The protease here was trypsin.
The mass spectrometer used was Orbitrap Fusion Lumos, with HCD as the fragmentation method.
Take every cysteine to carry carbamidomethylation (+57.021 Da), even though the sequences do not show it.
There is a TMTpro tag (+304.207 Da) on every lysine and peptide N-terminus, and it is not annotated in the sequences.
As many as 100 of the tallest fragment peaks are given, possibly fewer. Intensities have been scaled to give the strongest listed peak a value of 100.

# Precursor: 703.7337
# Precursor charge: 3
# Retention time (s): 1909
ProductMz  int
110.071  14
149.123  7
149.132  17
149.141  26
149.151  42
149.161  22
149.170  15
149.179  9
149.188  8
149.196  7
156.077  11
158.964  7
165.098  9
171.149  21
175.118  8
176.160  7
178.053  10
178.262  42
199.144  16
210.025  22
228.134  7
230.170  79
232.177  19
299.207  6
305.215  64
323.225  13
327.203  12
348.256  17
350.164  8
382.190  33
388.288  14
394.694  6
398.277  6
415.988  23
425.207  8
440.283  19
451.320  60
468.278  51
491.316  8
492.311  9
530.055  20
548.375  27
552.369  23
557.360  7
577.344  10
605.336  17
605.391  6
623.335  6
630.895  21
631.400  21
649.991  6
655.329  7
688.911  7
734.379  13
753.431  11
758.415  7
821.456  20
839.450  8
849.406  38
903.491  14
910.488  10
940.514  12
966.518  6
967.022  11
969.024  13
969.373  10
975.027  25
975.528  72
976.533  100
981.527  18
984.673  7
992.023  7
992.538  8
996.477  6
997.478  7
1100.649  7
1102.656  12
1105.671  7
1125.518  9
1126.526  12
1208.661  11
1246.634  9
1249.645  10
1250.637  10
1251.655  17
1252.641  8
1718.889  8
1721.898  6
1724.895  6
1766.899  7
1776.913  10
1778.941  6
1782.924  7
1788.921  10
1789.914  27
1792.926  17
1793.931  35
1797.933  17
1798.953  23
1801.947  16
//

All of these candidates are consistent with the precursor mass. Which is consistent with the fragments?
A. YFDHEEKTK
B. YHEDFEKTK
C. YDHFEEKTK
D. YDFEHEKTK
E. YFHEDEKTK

Answer: B
Matching the b and y ions to the spectrum gives 8 for A, 13 for B, 8 for C, 8 for D and 8 for E.

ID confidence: 0.99
Labelled peaks: 110.07 is imm(H), 305.22 is tag ion, 425.21 is b4^2+, 440.28 is a1, 451.32 is y1, 468.28 is b1, 552.37 is y2, 557.36 is y4^2+, 577.34 is a2, 605.34 is b2, 630.90 is y5^2+, 631.40 is y5^2+ isotope, 734.38 is b3, 821.46 is y8^2+, 849.41 is b4, 984.67 is y3, 996.48 is b5, 997.48 is b5 isotope, 1125.52 is b6, 1126.53 is b6 isotope